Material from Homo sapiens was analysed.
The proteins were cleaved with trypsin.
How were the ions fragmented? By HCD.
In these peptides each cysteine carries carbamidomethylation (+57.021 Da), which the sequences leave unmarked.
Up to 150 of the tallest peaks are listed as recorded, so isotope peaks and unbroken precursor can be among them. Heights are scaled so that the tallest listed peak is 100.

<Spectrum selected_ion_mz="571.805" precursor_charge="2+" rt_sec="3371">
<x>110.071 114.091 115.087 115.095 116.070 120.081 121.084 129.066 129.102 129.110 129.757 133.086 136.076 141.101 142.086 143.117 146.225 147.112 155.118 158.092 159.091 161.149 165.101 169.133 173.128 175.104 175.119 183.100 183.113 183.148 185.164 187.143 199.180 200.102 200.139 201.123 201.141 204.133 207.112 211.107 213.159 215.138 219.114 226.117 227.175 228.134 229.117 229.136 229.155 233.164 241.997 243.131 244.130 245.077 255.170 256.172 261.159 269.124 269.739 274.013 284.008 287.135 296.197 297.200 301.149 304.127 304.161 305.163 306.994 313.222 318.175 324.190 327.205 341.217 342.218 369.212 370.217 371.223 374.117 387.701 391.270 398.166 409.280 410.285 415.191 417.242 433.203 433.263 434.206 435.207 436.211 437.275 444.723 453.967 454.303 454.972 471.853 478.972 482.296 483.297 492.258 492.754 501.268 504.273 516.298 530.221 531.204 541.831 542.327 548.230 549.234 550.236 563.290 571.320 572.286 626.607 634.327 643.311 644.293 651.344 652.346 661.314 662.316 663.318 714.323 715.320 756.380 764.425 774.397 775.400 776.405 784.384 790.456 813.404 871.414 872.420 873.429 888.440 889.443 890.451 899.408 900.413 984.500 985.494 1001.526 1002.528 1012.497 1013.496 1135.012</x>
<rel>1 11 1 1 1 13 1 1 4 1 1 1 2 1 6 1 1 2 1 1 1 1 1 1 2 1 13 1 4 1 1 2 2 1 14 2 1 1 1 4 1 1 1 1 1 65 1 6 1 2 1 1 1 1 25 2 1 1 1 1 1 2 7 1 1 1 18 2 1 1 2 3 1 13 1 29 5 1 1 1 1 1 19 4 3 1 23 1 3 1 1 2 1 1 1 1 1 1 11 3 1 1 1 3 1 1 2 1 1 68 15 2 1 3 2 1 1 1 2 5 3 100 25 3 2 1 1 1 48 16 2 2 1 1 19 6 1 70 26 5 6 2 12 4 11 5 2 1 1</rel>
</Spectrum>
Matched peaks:
m/z 661.314: y5
m/z 888.440: y7
m/z 548.230: y4
m/z 228.134: internal-IN
m/z 774.397: y6
m/z 369.212: b3
m/z 889.443: y7 isotope
m/z 662.316: y5 isotope
m/z 255.170: b2
m/z 433.203: y3
m/z 871.414: y7-NH3
m/z 304.161: y2
m/z 775.400: y6 isotope
m/z 549.234: y4 isotope
m/z 200.139: internal-IN-CO
m/z 175.119: y1
m/z 341.217: a3
m/z 984.500: y8-NH3
m/z 114.091: a1
m/z 1001.526: y8
m/z 482.296: b4
m/z 872.420: y7-NH3 isotope
m/z 229.136: internal-IN isotope
m/z 142.086: b1
m/z 1002.528: y8 isotope
m/z 370.217: b3 isotope
m/z 890.451: y7 2nd isotope
m/z 985.494: y8-NH3 isotope
m/z 663.318: y5 2nd isotope
m/z 415.191: y3-H2O
m/z 434.206: y3 isotope
m/z 483.297: b4 isotope
m/z 256.172: b2 isotope
m/z 644.293: y5-NH3
m/z 531.204: y4-NH3
m/z 550.236: y4 2nd isotope
m/z 776.405: y6 2nd isotope
m/z 287.135: y2-NH3
m/z 305.163: y2 isotope
m/z 201.123: internal-ID-CO
m/z 229.117: internal-ID
m/z 454.303: a4
m/z 756.380: y6-H2O
m/z 227.175: a2
m/z 530.221: y4-H2O
m/z 201.141: internal-IN-CO isotope
m/z 342.218: a3 isotope
m/z 873.429: y7-NH3 2nd isotope
m/z 492.754: y8-NH3++
m/z 436.211: y7-NH3++
m/z 158.092: y1-NH3
m/z 501.268: y8++
m/z 435.207: y3 2nd isotope
m/z 492.258: y8-H2O++
m/z 387.701: y6++
m/z 563.290: parent-NH3++
m/z 374.117: internal-DEE
m/z 371.223: b3 2nd isotope
m/z 245.077: internal-DE
m/z 444.723: y7++
m/z 115.095: a1 isotope
Proposed sequence: (+42.01)-VINLIDEER
Estimated probability: 99%
PTMs: acetylation on the N-terminus; Chemical formula: C49H83N13O18; Monoisotopic mass: 1141.5979 Da; Matched intensity: 83%; Bond coverage: 8 of 8; Species: Homo sapiens; Neutral mass: 1141.595 Da